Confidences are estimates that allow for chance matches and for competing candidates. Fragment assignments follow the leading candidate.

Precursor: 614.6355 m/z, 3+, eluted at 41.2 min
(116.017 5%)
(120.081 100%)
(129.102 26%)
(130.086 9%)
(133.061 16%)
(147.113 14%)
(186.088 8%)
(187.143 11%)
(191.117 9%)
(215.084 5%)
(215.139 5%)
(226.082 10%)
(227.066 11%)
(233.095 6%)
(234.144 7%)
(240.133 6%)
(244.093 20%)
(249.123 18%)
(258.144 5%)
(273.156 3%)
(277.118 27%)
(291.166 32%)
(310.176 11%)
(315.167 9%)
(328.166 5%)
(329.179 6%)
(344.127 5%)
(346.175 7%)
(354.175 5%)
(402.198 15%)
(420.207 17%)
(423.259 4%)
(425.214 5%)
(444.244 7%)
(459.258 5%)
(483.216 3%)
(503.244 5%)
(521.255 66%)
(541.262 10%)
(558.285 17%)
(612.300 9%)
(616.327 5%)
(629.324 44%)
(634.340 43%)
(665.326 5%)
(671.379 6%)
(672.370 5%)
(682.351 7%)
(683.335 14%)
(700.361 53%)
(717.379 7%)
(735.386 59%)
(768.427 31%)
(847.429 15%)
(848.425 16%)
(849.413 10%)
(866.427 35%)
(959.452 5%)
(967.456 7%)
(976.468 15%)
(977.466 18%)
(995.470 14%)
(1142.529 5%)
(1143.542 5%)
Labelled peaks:
120.081,imm. F
129.102,y1-H2O
130.086,y1-NH3
147.113,y1
186.088,NA internal
187.143,TL-CO internal
215.084,MT-H2O internal
215.139,TL internal
233.095,MT internal
234.144,y2
240.133,b2-H2O
249.123,FE-CO internal
258.144,b2
273.156,y3-H2O
277.118,FE internal
291.166,y3
315.167,b6++
402.198,y4-H2O
420.207,y4
444.244,b4
503.244,y5-H2O
521.255,y5
541.262,b5-NH3
558.285,b5
612.300,b6-NH3
616.327,y6-H2O
629.324,b6
634.340,y6
672.370,a7
682.351,b7-H2O
683.335,b7-NH3
700.361,b7
717.379,y7-H2O
735.386,y7
847.429,b8
848.425,b8 iso1
866.427,y8
959.452,b9-NH3
976.468,b9
977.466,y9-H2O
995.470,y9
1142.529,y10
1143.542,y10 iso1
Possible sequences:
1. KESVNAAFEMTLTEGSK (confidence 99%)
Modified residues: none
Formula: C78H128N20O29S
Calculated mass: 1840.8877 Da
Share of listed intensity explained: 81%
Bond coverage: 14 of 16
Protein match: Enoyl-CoA hydratase, mitochondrial (ECHS1, P30084)
Residues: 241-257
Precursor neutral mass: 1840.885 Da
Order not shown by the fragments: K1-E2, S3-V4

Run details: This sample is of Homo sapiens origin. The technique used to fragment the peptides was HCD.